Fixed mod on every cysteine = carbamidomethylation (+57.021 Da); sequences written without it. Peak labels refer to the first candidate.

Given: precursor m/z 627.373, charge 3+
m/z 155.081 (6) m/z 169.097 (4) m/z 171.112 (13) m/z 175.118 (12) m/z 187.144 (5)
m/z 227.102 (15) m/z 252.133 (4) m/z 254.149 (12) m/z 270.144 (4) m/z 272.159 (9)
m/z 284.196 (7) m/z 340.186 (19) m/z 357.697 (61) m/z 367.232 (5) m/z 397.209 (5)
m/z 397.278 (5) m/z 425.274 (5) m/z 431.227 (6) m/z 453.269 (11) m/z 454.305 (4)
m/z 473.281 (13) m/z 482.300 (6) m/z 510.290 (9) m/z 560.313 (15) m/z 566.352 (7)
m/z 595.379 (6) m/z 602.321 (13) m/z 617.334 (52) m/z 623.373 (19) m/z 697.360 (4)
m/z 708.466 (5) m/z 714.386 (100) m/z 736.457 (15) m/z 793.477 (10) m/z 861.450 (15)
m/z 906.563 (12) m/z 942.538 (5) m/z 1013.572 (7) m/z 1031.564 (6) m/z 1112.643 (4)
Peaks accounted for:
| m/z | ion |
|---|---|
| 175.118 | y(1) +R |
| 560.313 | y(6) |
| 617.334 | y(7) +G |
| 714.386 | y(8) +P |
| 357.697 | y(8)++ |
| 861.450 | y(9) +F |
| 431.227 | y(9)++ |
| 1031.564 | y(11) +GI |
| 171.112 | b(2) +IG |
| 284.196 | b(3) +L |
| 510.290 | b(5) +PE |
| 623.373 | b(6) +I |
| 736.457 | b(7) +L |
| 906.563 | b(9) +LG |
| 697.360 | y(8)-NH3 |
| 595.379 | a(6) |
| 708.466 | a(7) |
| 155.081 | int(PG) |
| 227.102 | int(PE) |
| 254.149 | int(GTI-H2O) |
| 272.159 | int(GTI) |
| 340.186 | int(LPE) |
| 397.209 | int(GLPE) |
| 397.278 | int(ILLG) |
| 453.269 | int(LPEI) |
| 566.352 | int(PEILL) |
Top hit: IGLPEILLGIFPGGGGTIR
P(correct): 99%
Not ruled out: -
Mods: none; Chemical formula: C88H146N22O23; Share of listed intensity explained: 83%; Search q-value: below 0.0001; Species: Ruegeria pomeroyi; Order not shown by the fragments: I1-G2, P4-E5, G14-I18

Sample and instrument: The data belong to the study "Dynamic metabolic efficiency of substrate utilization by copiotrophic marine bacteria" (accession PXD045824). The study covers Alteromonas macleodii and Ruegeria pomeroyi DSS-3. Sample details: strain: DSS-3; material: cells; medium: glucose + acetate. Digested with trypsin. The experiment used Orbitrap Fusion as its mass spectrometer.